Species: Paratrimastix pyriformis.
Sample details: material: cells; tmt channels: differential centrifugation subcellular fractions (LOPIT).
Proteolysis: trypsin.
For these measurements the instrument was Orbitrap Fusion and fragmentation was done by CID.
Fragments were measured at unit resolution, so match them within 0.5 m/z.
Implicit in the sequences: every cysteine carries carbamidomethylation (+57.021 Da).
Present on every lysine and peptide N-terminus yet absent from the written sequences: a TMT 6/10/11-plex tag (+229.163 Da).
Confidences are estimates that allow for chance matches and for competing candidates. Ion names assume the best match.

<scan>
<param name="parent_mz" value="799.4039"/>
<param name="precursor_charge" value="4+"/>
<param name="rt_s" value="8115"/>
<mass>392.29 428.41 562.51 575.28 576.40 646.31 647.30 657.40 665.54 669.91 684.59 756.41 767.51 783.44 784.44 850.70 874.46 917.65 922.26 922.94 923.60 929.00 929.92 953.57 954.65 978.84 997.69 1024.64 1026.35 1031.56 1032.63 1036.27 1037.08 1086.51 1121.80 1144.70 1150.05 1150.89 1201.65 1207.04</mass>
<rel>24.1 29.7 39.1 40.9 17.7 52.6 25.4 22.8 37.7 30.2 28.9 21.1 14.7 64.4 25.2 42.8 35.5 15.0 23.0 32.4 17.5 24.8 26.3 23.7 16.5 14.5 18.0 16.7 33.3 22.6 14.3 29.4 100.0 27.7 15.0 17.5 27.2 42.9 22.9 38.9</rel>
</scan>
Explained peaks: 428.41 is y4 | 575.28 is y5 +F | 646.31 is y6 +A | 783.44 is y7 +H | 392.29 is y7^2 | 953.57 is y9 +GL | 1024.64 is y10 +A | 562.51 is y11^2 +V | 929.00 is y17^2 | 997.69 is y18^2 +H | 665.54 is y18^3 | 1026.35 is y19^2 +G | 684.59 is y19^3 | 657.40 is b4 | 756.41 is b5 +V | 1031.56 is b7 +CN(deam) | 1144.70 is b8 +I | 1201.65 is b9 +G | 669.91 is b10^2 +H | 922.26 is b14^2 | 978.84 is b15^2 +I | 1086.51 is b17^2 +DV | 1121.80 is b18^2 +A | 1150.05 is b19^2 +G | 1207.04 is b20^2 +L | 850.70 is b21^3 +H | 874.46 is b22^3 +A | 576.40 is y5 iso1 | 647.30 is y6 iso1 | 784.44 is y7 iso1 | 954.65 is y9 iso1 | 1032.63 is b7 iso1
First choice: DQAIVCN(deam)IGHFDNEIDVAGLHAFPGVR
Reliability: 0.98
Chemical formula: C138[13C]4H217N38[15N]O43S; Calculated monoisotopic mass: 3193.5818 Da; Backbone bonds with an ion: 16 of 26; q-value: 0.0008; Taxon: Paratrimastix pyriformis; Measured neutral mass: 3193.586 Da